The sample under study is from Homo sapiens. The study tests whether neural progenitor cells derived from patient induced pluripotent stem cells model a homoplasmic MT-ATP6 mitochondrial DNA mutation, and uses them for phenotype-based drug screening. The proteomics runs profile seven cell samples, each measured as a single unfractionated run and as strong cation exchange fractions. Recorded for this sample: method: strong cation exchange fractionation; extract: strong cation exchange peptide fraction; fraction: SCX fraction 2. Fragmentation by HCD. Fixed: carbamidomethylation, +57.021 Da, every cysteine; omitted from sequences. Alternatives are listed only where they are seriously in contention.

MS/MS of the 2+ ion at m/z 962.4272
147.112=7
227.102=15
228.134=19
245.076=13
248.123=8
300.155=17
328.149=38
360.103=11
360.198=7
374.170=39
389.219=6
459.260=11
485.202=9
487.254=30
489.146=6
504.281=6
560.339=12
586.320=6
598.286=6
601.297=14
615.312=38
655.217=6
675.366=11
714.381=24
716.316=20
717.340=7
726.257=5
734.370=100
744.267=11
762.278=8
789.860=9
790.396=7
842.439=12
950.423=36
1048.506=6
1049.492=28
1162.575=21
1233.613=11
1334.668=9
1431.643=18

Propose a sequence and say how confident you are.
DEDETTALVCDN[+0.9840]GSGLVK 0.99

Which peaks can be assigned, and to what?
* 950.423 = y9
* 1049.492 = y10
* 1162.575 = y11
* 245.076 = b2
* 560.339 = y6
* 1233.613 = y12
* 360.103 = b3
* 744.267 = b7-H2O
* 675.366 = y7
* 1334.668 = y13
* 762.278 = b7
* 147.112 = y1
* 790.396 = y8
* 489.146 = b4

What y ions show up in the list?
y1, y6, y7, y8, y9, y10, y11, y12 and y13.

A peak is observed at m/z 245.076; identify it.
m/z 245.076 is labelled b2, which refers to the first 2 residues (DE), charge 1+.